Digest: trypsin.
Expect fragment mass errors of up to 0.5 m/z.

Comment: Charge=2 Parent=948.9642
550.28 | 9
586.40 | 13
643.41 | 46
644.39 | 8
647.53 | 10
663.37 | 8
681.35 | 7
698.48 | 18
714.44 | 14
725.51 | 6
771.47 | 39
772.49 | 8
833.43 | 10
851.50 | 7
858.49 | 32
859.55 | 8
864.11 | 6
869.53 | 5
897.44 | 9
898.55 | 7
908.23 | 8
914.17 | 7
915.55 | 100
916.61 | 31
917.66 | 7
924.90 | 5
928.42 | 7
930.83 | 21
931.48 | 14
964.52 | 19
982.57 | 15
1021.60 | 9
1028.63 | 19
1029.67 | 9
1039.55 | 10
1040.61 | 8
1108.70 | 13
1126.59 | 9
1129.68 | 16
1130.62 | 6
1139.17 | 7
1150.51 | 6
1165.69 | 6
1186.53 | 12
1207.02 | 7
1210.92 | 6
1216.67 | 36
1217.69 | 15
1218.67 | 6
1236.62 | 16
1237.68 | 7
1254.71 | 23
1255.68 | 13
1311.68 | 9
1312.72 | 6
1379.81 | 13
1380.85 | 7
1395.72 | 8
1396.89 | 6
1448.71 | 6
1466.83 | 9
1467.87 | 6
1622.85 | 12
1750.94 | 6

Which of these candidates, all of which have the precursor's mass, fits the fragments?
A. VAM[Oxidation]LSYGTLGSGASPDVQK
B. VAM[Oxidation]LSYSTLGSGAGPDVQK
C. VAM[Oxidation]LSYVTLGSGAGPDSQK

The peptide is VAM[Oxidation]LSYSTLGSGAGPDVQK (B). Matching the b and y ions to the spectrum gives 9 for A, 21 for B and 7 for C.

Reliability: 99%
Labelled peaks:
  586.40 y5
  643.41 y6
  644.39 y6 isotope
  663.37 b6-H2O
  681.35 b6
  714.44 y7
  771.47 y8
  772.49 y8 isotope
  851.50 b8-H2O
  858.49 y9
  859.55 y9 isotope
  864.11 y17++
  869.53 b8
  897.44 y10-H2O
  915.55 y10
  916.61 y10 isotope
  964.52 b9-H2O
  982.57 b9
  1021.60 b10-H2O
  1028.63 y11
  1029.67 y11 isotope
  1039.55 b10
  1040.61 b10 isotope
  1108.70 b11-H2O
  1126.59 b11
  1129.68 y12
  1130.62 y12 isotope
  1165.69 b12-H2O
  1216.67 y13
  1217.69 y13 isotope
  1236.62 b13-H2O
  1254.71 b13
  1255.68 b13 isotope
  1311.68 b14
  1312.72 b14 isotope
  1379.81 y14
  1448.71 y15-H2O
  1466.83 y15
  1467.87 y15 isotope
  1622.85 b17
  1750.94 b18